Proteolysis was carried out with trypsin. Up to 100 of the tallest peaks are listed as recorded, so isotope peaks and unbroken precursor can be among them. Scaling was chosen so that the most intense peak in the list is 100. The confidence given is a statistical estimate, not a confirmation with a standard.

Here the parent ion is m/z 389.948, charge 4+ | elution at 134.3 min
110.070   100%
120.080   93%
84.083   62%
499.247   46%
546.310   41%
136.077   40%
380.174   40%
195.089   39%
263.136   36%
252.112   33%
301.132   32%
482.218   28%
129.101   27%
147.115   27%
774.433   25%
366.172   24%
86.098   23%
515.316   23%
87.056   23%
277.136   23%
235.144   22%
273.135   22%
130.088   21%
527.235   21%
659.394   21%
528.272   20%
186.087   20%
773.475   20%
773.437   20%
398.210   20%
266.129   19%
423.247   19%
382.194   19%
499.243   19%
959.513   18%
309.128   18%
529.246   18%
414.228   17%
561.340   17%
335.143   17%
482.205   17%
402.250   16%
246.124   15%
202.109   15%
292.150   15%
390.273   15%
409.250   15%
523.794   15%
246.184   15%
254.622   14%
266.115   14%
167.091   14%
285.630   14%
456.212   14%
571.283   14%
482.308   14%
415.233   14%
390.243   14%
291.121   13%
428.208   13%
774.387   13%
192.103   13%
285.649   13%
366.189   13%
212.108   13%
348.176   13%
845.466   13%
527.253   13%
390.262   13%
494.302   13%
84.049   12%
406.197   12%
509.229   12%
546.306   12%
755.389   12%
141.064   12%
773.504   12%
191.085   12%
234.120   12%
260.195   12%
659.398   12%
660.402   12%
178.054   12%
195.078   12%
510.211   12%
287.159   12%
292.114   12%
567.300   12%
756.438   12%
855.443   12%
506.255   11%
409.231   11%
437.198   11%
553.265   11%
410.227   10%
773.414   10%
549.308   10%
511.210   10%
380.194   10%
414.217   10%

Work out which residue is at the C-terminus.
That is lysine (K).

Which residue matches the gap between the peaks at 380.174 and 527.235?
For a gap of 147.061, the match is phenylalanine (F), with residue mass 147.068.

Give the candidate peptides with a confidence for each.
#1 AGHNFANADLHYVK (confidence 99%)

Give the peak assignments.
84.083 (imm. K-NH3), 86.098 (imm. L/I), 87.056 (imm. N), 110.070 (imm. H), 120.080 (imm. F), 130.088 (y1-NH3), 136.077 (imm. Y), 147.115 (y1), 246.184 (y2), 266.129 (b3), 366.189 (int. DLH), 380.174 (b4), 409.250 (y3), 414.217 (int. LHY), 414.228 (y7-H2O^2), 423.247 (y7^2), 456.212 (int. GHNF), 499.247 (a5), 506.255 (b10^2), 509.229 (b5-H2O), 510.211 (b5-NH3), 527.235 (b5), 529.246 (int. DLHY), 546.306 (y4), 659.394 (y5), 660.402 (y5 iso1), 756.438 (y6-H2O), 774.433 (y6), 845.466 (y7), 959.513 (y8)

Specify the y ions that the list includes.
y1, y2, y3, y4, y5, y6, y7 and y8.

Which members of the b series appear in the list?
b3, b4, b5 and b10.